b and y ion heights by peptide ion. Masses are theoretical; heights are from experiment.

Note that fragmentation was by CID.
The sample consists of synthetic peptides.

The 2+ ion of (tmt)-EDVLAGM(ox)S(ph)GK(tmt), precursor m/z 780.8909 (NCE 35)
359.213[70] b1
376.276[110] y1
402.680[20] y5²⁺
433.297[230] y2
474.240[280] b2
573.308[140] b3
600.296[30] y3
601.788[20] y9²⁺
686.392[999] b4
747.331[70] y4
757.429[240] b5
804.352[90] y5
814.451[60] b6
875.390[80] y6
961.486[30] b7
988.474[50] y7
1087.542[130] y8
1185.506[20] b9
1202.569[50] y9

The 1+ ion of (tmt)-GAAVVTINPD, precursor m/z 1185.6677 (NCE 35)
358.229[30] b2
429.266[80] b3
528.334[190] b4
627.403[260] b5
728.450[260] b6
841.534[270] b7
955.577[999] b8
1052.630[60] b9

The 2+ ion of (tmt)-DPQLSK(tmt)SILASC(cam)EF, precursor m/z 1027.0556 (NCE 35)
345.197[749] b1
442.250[20] b2
455.159[30] y3
542.192[70] y4
570.308[150] b3
607.861[440] b7²⁺
613.229[20] y5
642.347[10] y9²⁺
664.403[589] b8²⁺
683.393[180] b4
720.945[999] b9²⁺
726.313[50] y6
742.405[100] y11²⁺
756.464[849] b10²⁺
770.425[100] b5
799.980[519] b11²⁺
839.397[20] y7
854.961[160] y13²⁺
879.995[390] b12²⁺
926.429[40] y8
944.516[909] b13²⁺
1127.682[120] b6
1214.714[110] b7
1283.687[150] y9
1327.799[180] b8
1370.719[270] y10
1440.883[150] b9
1483.803[100] y11
1511.920[100] b10
1598.952[50] b11
1611.861[10] y12
1708.914[939] y13

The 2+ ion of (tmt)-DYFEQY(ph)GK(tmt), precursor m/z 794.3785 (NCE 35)
345.197[999] b1
376.276[140] y1
433.297[270] y2
508.260[579] b2
540.752[20] y6²⁺
622.284[20] y7²⁺
655.329[789] b3
676.327[340] y3
784.371[539] b4
804.385[20] y4
912.430[350] b5
933.428[30] y5
1080.496[679] y6
1155.460[230] b6
1212.481[140] b7
1243.560[959] y7

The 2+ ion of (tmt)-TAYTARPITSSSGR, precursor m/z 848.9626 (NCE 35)
319.172[30] y3
331.218[140] b1
402.255[210] b2
402.714[30] y8²⁺
406.204[40] y4
493.237[70] y5
516.283[30] y10²⁺
552.324[20] b8²⁺
565.318[230] b3
566.807[60] y11²⁺
594.284[100] y6
602.848[20] b9²⁺
646.364[20] b10²⁺
648.339[150] y12²⁺
666.366[200] b4
683.857[90] y13²⁺
689.880[80] b11²⁺
707.368[20] y7
733.396[90] b12²⁺
737.403[180] b5
761.907[470] b13²⁺
804.421[999] y8
893.504[390] b6
960.522[30] y9
990.557[20] b7
1031.559[40] y10
1103.641[50] b8
1132.607[30] y11
1204.689[50] b9
1291.721[30] b10
1295.670[10] y12
1366.707[20] y13
1378.753[40] b11
1465.785[30] b12
1522.806[230] b13

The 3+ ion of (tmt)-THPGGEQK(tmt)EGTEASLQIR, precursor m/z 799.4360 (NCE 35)
331.218[46] b1
468.277[139] b2
468.740[46] b7²⁺
616.378[23] y5
622.351[23] b4
647.369[70] b8²⁺
687.415[116] y6
711.891[139] b9²⁺
730.917[46] y11²⁺
740.401[46] b10²⁺
790.925[116] b11²⁺
808.415[23] b6
855.447[116] b12²⁺
859.468[23] y13²⁺
887.978[116] y14²⁺
890.965[46] b13²⁺
916.489[163] y15²⁺
917.505[23] y8
965.016[999] y16²⁺
974.527[116] y9
991.023[23] b15²⁺
1033.545[139] y17²⁺
1055.052[139] b16²⁺
1103.569[93] y10
1111.594[139] b17²⁺

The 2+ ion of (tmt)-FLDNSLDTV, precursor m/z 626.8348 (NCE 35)
219.134[277] y2
334.161[166] y3
377.239[111] b1
447.245[55] y4
490.323[111] b2
534.277[55] y5
605.350[277] b3
719.393[166] b4
806.425[333] b5
919.509[888] b6
1034.536[999] b7
1135.583[55] b8

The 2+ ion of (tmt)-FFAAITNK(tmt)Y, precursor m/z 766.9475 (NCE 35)
377.239[539] b1
524.307[599] b2
539.339[220] y2
578.832[20] y8²⁺
595.344[729] b3
653.382[410] y3
666.381[999] b4
676.411[799] b8²⁺
754.430[689] y4
779.465[529] b5
867.514[599] y5
880.513[230] b6
938.551[719] y6
994.556[120] b7
1009.588[639] y7
1156.656[769] y8

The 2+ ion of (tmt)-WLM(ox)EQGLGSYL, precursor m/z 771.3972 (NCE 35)
295.165[300] y2
382.197[50] y3
416.250[50] b1
439.219[250] y4
529.334[150] b2
552.303[749] y5
609.324[300] y6
676.369[200] b3
737.383[100] y7
805.412[150] b4
866.425[100] y8
933.470[500] b5
990.492[250] b6
1013.461[100] y9
1103.576[999] b7
1126.545[50] y10
1160.597[200] b8
1247.629[549] b9

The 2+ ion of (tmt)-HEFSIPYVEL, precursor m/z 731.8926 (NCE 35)
261.145[60] y2
360.213[100] y3
422.232[10] b5²⁺
470.758[50] b6²⁺
496.272[10] b2
552.290[280] b7²⁺
601.824[290] b8²⁺
620.329[629] y5
643.340[30] b3
666.345[490] b9²⁺
843.456[999] b5
940.509[10] b6
1103.572[80] b7
1202.641[110] b8